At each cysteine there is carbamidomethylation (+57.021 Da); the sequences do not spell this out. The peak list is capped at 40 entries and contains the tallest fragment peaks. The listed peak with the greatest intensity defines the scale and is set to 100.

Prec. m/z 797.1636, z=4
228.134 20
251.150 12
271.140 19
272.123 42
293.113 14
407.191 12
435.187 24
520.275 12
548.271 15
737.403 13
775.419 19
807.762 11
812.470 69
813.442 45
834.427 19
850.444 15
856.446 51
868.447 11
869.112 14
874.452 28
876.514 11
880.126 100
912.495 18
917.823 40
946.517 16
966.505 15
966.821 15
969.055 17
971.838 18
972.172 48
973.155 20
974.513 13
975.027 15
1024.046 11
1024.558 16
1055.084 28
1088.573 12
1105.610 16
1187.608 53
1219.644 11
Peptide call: AAEYLAENNTGDNAKPVVSFIAGVTAPPGRR (0.90)
PTMs: none | Formula: C139H221N41O45 | Monoisotopic mass: 3184.6265 Da | Error: -0.4 ppm | Explained intensity: 63% | Backbone bonds with an ion: 11 of 30 | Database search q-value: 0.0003 | Taxon: Nematostella vectensis | Order not fixed by the main ion series: A1-E3, G11-D12, N13-A14, P16-R31
Peak assignments:
  228.134 int AGV
  272.123 b3
  293.113 int EY
  407.191 a4
  435.187 b4
  520.275 a5
  548.271 b5
  737.403 y22 3+
  775.419 y23 3+
  812.470 y16 2+
  813.442 y24 3+
  856.446 y25 3+
  876.514 y17 2+
  880.126 y26 3+
  917.823 y27 3+
  969.055 y19 2+
  972.172 y28 3+
  1055.084 y21 2+
  1105.610 y22 2+
  1219.644 y24 2+

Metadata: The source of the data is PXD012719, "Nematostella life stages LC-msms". Sample: Nematostella vectensis. The study compares proteomes, especially toxin abundances, across life stages of the sea anemone Nematostella vectensis. Unfertilized eggs (4 replicates) were re-run separately from other stages to avoid carry-over of abundant adult toxins, and one adult female sample was re-run for comparability with the earlier dataset. Digestion of the proteins employed trypsin. Note that the data were acquired on Q Exactive with HCD fragmentation.